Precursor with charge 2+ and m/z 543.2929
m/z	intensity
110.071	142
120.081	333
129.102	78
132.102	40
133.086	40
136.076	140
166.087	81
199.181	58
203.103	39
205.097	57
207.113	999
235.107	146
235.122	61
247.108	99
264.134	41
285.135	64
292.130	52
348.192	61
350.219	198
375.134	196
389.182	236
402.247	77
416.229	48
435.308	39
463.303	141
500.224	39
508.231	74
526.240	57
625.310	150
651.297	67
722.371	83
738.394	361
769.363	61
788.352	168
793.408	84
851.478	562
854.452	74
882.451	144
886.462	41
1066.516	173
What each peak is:
| m/z | ion |
|---|---|
| 205.097 | y1 |
| 292.130 | y2 |
| 389.182 | y3 |
| 526.240 | y4 |
| 625.310 | y5 |
| 738.394 | y6 |
| 851.478 | y7 |
| 235.107 | b2 |
| 348.192 | b3 |
| 508.231 | y4-H2O |
| 207.113 | a2 |
| 350.219 | IVH internal |
| 463.303 | IIVH internal |
| 110.071 | immonium H |
| 120.081 | immonium F |
Likeliest peptide: SFIIVHPSW
Est. probability: 0.99
Theoretical neutral mass: 1084.5706 Da | Precursor error: +0.6 ppm | Intensity explained: 64% | Backbone bonds with an ion: 7 of 8 | Protein's organism: Homo sapiens | Measured neutral mass: 1084.571 Da

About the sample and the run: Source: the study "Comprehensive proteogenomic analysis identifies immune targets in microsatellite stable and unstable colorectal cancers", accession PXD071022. Source species: Homo sapiens. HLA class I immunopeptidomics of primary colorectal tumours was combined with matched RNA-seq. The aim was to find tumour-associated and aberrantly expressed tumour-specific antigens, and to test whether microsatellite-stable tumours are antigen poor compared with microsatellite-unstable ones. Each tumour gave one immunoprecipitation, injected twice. The sample: material: primary tumor tissue (sigmoid colon); clinical group: colon adenocarcinoma; extract: HLA class I peptides (W6/32 immunoprecipitation). The peptides were measured without protease digestion. The experiment used Orbitrap Ascend as its mass spectrometer.